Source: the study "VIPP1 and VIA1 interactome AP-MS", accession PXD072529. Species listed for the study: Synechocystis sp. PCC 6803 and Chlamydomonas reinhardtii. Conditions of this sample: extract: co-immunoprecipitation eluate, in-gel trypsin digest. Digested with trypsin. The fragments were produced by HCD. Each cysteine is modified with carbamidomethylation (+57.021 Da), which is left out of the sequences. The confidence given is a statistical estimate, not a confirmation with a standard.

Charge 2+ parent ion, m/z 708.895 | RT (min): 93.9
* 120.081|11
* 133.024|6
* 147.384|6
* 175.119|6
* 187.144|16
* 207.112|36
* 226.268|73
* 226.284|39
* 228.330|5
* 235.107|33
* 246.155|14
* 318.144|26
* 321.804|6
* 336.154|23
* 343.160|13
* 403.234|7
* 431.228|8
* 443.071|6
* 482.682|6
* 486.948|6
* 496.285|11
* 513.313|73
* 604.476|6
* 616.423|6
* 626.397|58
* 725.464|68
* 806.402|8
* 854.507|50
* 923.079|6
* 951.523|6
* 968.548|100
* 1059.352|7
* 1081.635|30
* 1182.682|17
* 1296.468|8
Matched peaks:
m/z 175.119: y1+
m/z 246.155: y2+
m/z 513.313: y5+
m/z 626.397: y6+
m/z 725.464: y7+
m/z 854.507: y8+
m/z 968.548: y9+
m/z 1081.635: y10+
m/z 1182.682: y11+
m/z 235.107: b2+
m/z 336.154: b3+
m/z 496.285: y5-NH3+
m/z 951.523: y9-NH3+
m/z 318.144: b3-H2O+
m/z 431.228: b4-H2O+
m/z 207.112: a2+
m/z 343.160: NEV internal
m/z 120.081: imm(F)
Proposed sequence: SFTLNEVLPAVAR (0.99)
PTMs: none
Calculated mass: 1415.7773 Da
Matched intensity: 73%
Bonds covered: 9 of 12
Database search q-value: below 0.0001
From protein: Uncharacterized protein (CHLRE_03g165950v5, A8IFD3)
Taxon: Chlamydomonas reinhardtii
Observed mass: 1415.775 Da
Residues whose order the peaks leave open: S1-F2, P9-V11